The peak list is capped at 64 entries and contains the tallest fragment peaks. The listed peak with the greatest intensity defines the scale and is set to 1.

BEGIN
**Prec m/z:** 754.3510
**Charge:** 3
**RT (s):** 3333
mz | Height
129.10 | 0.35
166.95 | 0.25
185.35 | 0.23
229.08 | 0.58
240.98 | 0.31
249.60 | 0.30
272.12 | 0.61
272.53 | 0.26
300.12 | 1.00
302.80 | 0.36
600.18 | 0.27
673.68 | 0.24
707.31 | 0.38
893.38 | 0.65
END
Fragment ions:
229.08 → b(2)
272.12 → a(3)
300.12 → b(3)
707.31 → y(6)
893.38 → y(8)
Likeliest peptide: [Acetyl]-ADALANQLNNTSLGEANSEMR
Assignment confidence: 60%
Alternative assignments: none
Neutral mass: 2260.031 Da

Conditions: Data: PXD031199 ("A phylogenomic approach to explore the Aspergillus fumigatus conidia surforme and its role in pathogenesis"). Sample conditions: material: conidial surface peptides (trypsin shaving); medium: potato dextrose agar. Digest: trypsin. Mass spectrometer: Q Exactive HF.